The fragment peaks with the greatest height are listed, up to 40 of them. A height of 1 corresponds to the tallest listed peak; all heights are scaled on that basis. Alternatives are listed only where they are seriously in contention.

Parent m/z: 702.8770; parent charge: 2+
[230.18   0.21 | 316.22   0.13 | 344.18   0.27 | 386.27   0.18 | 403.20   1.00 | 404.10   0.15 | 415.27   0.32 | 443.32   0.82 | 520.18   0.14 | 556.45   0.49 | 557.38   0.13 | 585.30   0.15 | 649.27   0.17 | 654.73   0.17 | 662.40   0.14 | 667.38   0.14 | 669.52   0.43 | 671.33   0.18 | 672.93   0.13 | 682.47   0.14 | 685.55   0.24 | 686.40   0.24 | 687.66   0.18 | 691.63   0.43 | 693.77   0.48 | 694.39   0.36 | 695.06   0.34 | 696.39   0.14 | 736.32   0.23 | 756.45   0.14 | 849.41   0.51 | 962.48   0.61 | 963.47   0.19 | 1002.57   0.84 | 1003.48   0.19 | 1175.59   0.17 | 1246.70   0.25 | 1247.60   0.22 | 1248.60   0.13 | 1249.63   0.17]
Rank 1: [TMT6plex]-NVILSMDNNR
Match confidence: 99%
Elemental formula: C55[13C]4H102N17[15N]O19S | Calculated mass: 1403.7394 Da | Mass error: +0.0 ppm | Matched intensity: 63% | Bonds covered: 6 of 9 | Precursor neutral mass: 1403.739 Da | Specificity: one end was not made by the enzyme
Interpreted peaks: [(316.22, "a_1+"), (344.18, "b_1+"), (386.27, "y_3-NH3+"), (403.20, "y_3+"), (404.10, "y_3+ 13C"), (415.27, "a_2+"), (443.32, "b_2+"), (556.45, "b_3+"), (557.38, "b_3+ 13C"), (649.27, "y_5+"), (669.52, "b_4+"), (693.77, "precursor-H2O++"), (736.32, "y_6+"), (756.45, "b_5+"), (849.41, "y_7+"), (962.48, "y_8+"), (963.47, "y_8+ 13C"), (1002.57, "b_7+"), (1003.48, "b_7+ 13C")]

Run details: Species: Homo sapiens. Reduction with DTT, chloroacetamide alkylation, trypsin digestion, C18 desalting, TMT10plex labeling, pooled, high-pH reversed-phase fractionation into 8 fractions; nano-LC C18 50 cm, Orbitrap Fusion, multinotch SPS-MS3 quantitation. Protease used: trypsin. Recorded with CID fragmentation (instrument: Orbitrap Fusion). Low-resolution MS/MS; allow 0.5 m/z on fragment masses.